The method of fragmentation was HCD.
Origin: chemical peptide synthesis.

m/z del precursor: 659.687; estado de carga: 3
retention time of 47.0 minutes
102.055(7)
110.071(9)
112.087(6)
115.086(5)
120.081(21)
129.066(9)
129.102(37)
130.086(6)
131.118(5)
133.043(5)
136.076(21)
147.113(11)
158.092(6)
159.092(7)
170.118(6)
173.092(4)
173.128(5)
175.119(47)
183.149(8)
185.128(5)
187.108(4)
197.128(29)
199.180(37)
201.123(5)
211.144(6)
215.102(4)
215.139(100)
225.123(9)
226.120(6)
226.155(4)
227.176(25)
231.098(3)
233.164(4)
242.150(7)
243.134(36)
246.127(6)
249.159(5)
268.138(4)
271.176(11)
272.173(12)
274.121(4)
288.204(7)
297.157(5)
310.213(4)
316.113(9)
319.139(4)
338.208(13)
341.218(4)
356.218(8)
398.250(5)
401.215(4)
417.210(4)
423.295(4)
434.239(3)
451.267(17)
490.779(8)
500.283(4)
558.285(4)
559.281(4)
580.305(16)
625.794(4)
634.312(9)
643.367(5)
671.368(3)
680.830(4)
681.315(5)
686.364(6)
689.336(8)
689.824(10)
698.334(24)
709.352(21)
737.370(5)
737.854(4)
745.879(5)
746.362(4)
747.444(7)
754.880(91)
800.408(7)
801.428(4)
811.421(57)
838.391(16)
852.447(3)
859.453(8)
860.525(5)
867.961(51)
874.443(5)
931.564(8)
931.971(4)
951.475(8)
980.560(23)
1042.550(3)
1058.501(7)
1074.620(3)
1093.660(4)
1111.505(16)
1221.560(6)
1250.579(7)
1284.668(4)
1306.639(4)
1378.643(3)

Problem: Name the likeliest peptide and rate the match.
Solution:
1. EILILQRC(cam)LEEEYLR: 99%

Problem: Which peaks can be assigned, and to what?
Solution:
102.055 a1
112.087 imm R-17
133.043 imm C(cam)
136.076 imm Y
158.092 y1-17
175.119 y1
199.180 internal-IL-28
215.139 a2
225.123 b2-18
227.176 internal-IL
242.150 internal-LQ
243.134 b2
246.127 internal-C(cam)L-28
271.176 y2-17
274.121 internal-C(cam)L
288.204 y2
338.208 b3-18
356.218 b3
398.250 internal-LQR
434.239 y3-17
451.267 y3
558.285 internal-LQRC(cam)
580.305 y4
625.794 y9-17^2
634.312 y9^2
689.336 y10-18^2
689.824 y10-17^2
698.334 y10^2
709.352 y5
745.879 y11-18^2
746.362 y11-17^2
754.880 y11^2
811.421 y12^2
838.391 y6
859.453 y13-17^2
867.961 y13^2
951.475 y7
1111.505 y8
1250.579 y9-17
1378.643 y10-17

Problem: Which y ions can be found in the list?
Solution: y1, y2, y3, y4, y5, y6, y7, y8, y9, y10, y11, y12 and y13.

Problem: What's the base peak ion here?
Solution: Peak at m/z 215.139, assigned a2: the first 2 residues (EI), charge 1+, minus CO.

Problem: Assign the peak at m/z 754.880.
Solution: The peak at m/z 754.880 comes from y11^2, that is, the last 11 residues (LQRCLEEEYLR), charge 2+.

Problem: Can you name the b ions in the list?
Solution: b2 and b3.